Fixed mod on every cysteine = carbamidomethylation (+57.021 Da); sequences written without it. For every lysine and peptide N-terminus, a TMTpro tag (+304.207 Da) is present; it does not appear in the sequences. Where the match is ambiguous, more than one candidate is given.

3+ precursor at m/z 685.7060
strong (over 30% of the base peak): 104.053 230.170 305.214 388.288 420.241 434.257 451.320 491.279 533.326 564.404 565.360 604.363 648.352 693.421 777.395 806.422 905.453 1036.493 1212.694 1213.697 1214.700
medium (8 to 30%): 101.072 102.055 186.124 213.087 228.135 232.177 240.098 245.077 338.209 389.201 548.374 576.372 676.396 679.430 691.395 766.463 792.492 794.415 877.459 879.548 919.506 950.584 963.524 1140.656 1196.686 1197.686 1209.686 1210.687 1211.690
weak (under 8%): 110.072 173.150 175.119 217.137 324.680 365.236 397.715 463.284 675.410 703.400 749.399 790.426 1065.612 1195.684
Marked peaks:
* 905.453 = b5
* 451.320 = y1
* 648.352 = b3
* 565.360 = y2
* 777.395 = b4
* 305.214 = tag ion
* 104.053 = immonium M
* 533.326 = b2
* 434.257 = b1
* 693.421 = y3
* 1036.493 = b6
* 676.396 = y3-NH3
* 102.055 = immonium E
* 101.072 = immonium Q
* 877.459 = a5
* 792.492 = y4
* 675.410 = y3-H2O
* 749.399 = a4
ID: EVDEQMINVQNK
Confidence: 50%
Alternative assignments: EVDEQMLNVQNK - 50%

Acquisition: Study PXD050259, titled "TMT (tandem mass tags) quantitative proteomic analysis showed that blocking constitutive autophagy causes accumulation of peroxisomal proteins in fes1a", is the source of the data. The sample was prepared from Arabidopsis thaliana. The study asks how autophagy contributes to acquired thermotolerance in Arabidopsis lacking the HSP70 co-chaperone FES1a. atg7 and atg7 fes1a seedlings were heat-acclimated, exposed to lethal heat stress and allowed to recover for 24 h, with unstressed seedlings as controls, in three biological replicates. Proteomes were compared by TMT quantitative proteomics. Conditions of this sample: material: seedlings; medium: MS solid medium. The protease here was trypsin. Which instrument and fragmentation? Q Exactive HF and HCD.